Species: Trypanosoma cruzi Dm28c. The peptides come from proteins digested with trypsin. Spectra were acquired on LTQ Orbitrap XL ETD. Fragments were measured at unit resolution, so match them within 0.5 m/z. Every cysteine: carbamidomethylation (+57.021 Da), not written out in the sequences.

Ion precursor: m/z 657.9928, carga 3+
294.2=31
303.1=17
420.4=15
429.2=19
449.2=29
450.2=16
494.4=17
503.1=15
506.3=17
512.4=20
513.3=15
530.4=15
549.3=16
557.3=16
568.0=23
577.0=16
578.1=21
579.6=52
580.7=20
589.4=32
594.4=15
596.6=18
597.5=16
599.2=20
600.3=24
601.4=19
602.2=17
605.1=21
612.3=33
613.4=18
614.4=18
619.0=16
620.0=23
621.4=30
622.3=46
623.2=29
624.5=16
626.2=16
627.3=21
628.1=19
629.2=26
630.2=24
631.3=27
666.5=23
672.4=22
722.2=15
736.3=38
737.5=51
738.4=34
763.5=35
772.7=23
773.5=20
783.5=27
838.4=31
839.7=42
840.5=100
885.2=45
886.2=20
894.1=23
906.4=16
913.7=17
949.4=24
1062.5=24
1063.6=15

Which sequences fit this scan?
GQGWTGTLGFETACVLFK - high

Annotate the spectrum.
y2: 294.2
b4: 429.2
b10-H2O 2+: 494.4
y4: 506.3
b5: 530.4
b11 2+: 568.0
y5: 666.5
y13 2+: 722.2
y6: 737.5
y14 2+: 772.7
b15 2+ or b8-H2O: 783.5
y7: 838.4
b16 2+: 839.7
y16 2+: 894.1
b17 2+: 913.7

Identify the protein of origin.
Uncharacterized protein (TCDM_06028, V5BCY2), residues 158 to 175.

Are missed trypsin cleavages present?
None were missed.

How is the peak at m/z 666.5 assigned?
The annotation at m/z 666.5 is y5, which stands for the last 5 residues (CVLFK), charge 1+.

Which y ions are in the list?
y2, y4, y5, y6, y7, y13, y14 and y16.